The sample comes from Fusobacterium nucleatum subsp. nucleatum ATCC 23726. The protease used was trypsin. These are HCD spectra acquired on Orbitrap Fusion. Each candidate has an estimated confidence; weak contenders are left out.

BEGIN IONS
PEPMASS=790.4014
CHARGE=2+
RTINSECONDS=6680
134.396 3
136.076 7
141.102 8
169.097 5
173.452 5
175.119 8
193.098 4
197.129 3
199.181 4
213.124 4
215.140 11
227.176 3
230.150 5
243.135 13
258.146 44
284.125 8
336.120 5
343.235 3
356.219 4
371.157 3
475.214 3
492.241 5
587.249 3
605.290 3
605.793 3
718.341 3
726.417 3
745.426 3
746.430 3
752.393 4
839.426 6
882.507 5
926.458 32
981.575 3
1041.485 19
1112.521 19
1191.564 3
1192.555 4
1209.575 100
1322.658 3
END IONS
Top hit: SGIIPADSSFLWMR (prob. 99%)
Modified residues: none
Molecular formula: C72H110N18O20S
Monoisotopic mass: 1578.7864 Da
Matched intensity: 78%
Backbone bonds with an ion: 9 of 13
Source protein: Membrane protein insertase YidC (yidC, Q8RHA4)
Position in protein: 114-127
Taxon: Fusobacterium nucleatum
Order not shown by the fragments: S1-I3, F10-L11, W12-M13
Annotated peaks: 141.102: internal PA-CO, 169.097: internal PA, 175.119: y1, 199.181: internal II-CO, 227.176: internal II, 230.150: a3, 258.146: b3, 284.125: internal PAD, 371.157: internal PADS, 475.214: y3-NH3, 492.241: y3, 605.290: y10++, 605.793: y10++ isotope, 752.393: y5, 839.426: y6, 926.458: y7, 1041.485: y8, 1112.521: y9, 1191.564: y10-H2O, 1192.555: y10-NH3, 1209.575: y10, 1322.658: y11